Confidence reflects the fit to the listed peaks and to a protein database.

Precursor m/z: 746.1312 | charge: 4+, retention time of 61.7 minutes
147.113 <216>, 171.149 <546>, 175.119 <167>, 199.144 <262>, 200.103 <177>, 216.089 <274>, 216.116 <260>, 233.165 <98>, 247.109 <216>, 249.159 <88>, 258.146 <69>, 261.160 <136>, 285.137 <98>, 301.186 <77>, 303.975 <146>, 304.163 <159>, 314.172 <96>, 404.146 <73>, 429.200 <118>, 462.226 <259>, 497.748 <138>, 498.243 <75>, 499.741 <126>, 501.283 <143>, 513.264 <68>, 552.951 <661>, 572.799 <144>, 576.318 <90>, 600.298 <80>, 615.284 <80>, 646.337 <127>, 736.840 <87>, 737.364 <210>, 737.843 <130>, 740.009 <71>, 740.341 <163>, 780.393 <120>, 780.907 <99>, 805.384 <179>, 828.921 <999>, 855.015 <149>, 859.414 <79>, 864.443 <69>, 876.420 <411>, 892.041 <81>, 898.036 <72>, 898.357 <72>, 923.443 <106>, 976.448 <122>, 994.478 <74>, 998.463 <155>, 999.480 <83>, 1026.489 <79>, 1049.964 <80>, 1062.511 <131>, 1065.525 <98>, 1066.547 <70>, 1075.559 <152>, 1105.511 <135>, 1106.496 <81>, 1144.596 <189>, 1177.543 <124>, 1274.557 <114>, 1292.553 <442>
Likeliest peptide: IFPPESSTPVGAAAPPSAASAPAAVHSGPPDK
Probability correct: 0.90
Theoretical neutral mass: 2980.4931 Da
Bonds covered: 10 of 31
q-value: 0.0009
Taxon: Bos taurus
Observed mass: 2980.496 Da
Order taken from the database: I1-F2, P3-T8, P9-A13, P16-A21, P22-V25, G28-D31
Peak annotations:
147.113 <216> <y1>, 171.149 <546> <none>, 175.119 <167> <none>, 199.144 <262> <none>, 200.103 <177> <int. GAA>, 216.089 <274> <none>, 216.116 <260> <none>, 233.165 <98> <a2>, 247.109 <216> <none>, 249.159 <88> <none>, 258.146 <69> <none>, 261.160 <136> <b2>, 285.137 <98> <none>, 301.186 <77> <none>, 303.975 <146> <none>, 304.163 <159> <none>, 314.172 <96> <none>, 404.146 <73> <none>, 429.200 <118> <none>, 462.226 <259> <none>, 497.748 <138> <none>, 498.243 <75> <none>, 499.741 <126> <none>, 501.283 <143> <none>, 513.264 <68> <y5>, 552.951 <661> <y18 3+>, 572.799 <144> <none>, 576.318 <90> <none>, 600.298 <80> <y6>, 615.284 <80> <none>, 646.337 <127> <none>, 736.840 <87> <none>, 737.364 <210> <y7>, 737.843 <130> <none>, 740.009 <71> <none>, 740.341 <163> <none>, 780.393 <120> <y17 2+>, 780.907 <99> <none>, 805.384 <179> <none>, 828.921 <999> <y18 2+>, 855.015 <149> <none>, 859.414 <79> <b8>, 864.443 <69> <y19 2+>, 876.420 <411> <none>, 892.041 <81> <none>, 898.036 <72> <none>, 898.357 <72> <none>, 923.443 <106> <none>, 976.448 <122> <none>, 994.478 <74> <none>, 998.463 <155> <none>, 999.480 <83> <none>, 1026.489 <79> <none>, 1049.964 <80> <none>, 1062.511 <131> <none>, 1065.525 <98> <none>, 1066.547 <70> <none>, 1075.559 <152> <y11>, 1105.511 <135> <none>, 1106.496 <81> <none>, 1144.596 <189> <none>, 1177.543 <124> <none>, 1274.557 <114> <none>, 1292.553 <442> <none>

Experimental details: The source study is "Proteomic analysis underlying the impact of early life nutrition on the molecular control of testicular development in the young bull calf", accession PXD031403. Biological source: Bos taurus. Digestion: trypsin. Recorded with HCD fragmentation (instrument: Q Exactive).